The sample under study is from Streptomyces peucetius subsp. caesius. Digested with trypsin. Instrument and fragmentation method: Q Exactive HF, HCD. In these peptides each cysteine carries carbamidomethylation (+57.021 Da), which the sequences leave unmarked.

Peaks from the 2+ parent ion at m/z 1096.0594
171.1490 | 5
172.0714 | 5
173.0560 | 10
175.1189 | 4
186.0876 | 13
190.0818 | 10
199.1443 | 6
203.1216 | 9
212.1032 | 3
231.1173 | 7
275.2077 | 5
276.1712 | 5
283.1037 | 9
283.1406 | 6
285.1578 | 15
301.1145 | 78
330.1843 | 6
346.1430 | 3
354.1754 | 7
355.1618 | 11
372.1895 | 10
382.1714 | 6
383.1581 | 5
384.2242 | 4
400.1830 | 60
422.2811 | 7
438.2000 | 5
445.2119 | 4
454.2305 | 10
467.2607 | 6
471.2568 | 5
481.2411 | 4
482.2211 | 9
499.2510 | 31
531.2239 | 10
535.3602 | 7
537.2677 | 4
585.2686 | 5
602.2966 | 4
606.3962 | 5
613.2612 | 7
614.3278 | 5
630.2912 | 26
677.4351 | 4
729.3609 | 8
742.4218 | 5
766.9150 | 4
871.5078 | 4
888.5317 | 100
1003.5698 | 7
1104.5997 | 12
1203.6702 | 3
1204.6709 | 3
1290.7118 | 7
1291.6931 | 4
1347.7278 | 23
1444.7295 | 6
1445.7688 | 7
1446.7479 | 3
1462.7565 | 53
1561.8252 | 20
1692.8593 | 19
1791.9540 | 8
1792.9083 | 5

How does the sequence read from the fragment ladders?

Precursor m/z 1096.0594 at 2+ works out to 2190.104 Da neutral mass.

y ladder as read from the C-terminus, with water plus a proton (19.018) as the base:
y2 275.2077: +256.1899 = perhaps K + K
y3 422.2811: +147.0734 = F
y4 535.3602: +113.0791 = L/I
y5 606.3962: +71.0360 = A
y6 677.4351: +71.0389 = A
y8 888.5317: +211.0966 = a gap consistent with N + P
y10 1104.5997: +216.0680 = a gap consistent with D + T, or E + S
y11 1203.6702: +99.0705 = V
y12 1290.7118: +87.0416 = S
y13 1347.7278: +57.0160 = G
y14 1462.7565: +115.0287 = perhaps D
y15 1561.8252: +99.0687 = V
y16 1692.8593: +131.0341 = M
Step from the last y ion to MH+: 498.25 = a gap, not read here

b series read N-terminus first; origin at a proton (1.007):
b2 173.0560: +172.0487 = a gap consistent with D + G
b3 301.1145: +128.0585 = Q
b4 400.1830: +99.0685 = V
b5 499.2510: +99.0680 = V
b6 630.2912: +131.0402 = M
b7 729.3609: +99.0697 = V

Putting the steps together: <172.0487>QVVMV<115.0287>GSV<216.0680><211.0966>AALF<256.1899>. This is not a full sequence. L stands for leucine or isoleucine, which have the same mass.

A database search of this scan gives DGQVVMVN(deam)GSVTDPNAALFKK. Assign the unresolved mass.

Gap 172.0487 -> DG (172.048)
Gap 115.0287 -> N(deam) (115.027)
Gap 216.0680 -> TD (216.075)
Gap 211.0966 -> PN (211.096)
Gap 256.1899 -> KK (256.190)
The peptide's calculated mass is 2190.099 Da.

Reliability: 99%
Labelled peaks: int(VV-CO) at 171.1490 | b2 at 173.0560 | int(GQ) at 186.0876 | int(VV) at 199.1443 | int(VM-CO) at 203.1216 | int(PN) at 212.1032 | int(VM) at 231.1173 | y2 at 275.2077 | int(FK) at 276.1712 | b3-H2O at 283.1037 | int(PNA) at 283.1406 | int(GQV) at 285.1578 | b3 at 301.1145 | int(VVM) at 330.1843 | int(MVN(deam)) at 346.1430 | int(PNAA) at 354.1754 | a4 at 372.1895 | b4-H2O at 382.1714 | b4-NH3 at 383.1581 | int(GQVV) at 384.2242 | b4 at 400.1830 | y3 at 422.2811 | int(VMVN(deam)) at 445.2119 | int(PNAAL) at 467.2607 | a5 at 471.2568 | b5-H2O at 481.2411 | b5-NH3 at 482.2211 | b5 at 499.2510 | y4 at 535.3602 | a6 at 602.2966 | y5 at 606.3962 | b6-NH3 at 613.2612 | int(PNAALF) at 614.3278 | b6 at 630.2912 | y6 at 677.4351 | b7 at 729.3609 | y8-NH3 at 871.5078 | y8 at 888.5317 | y10 at 1104.5997 | y11 at 1203.6702 | y11 isotope at 1204.6709 | y12 at 1290.7118 | y13 at 1347.7278 | y14 at 1462.7565 | y15 at 1561.8252 | y16 at 1692.8593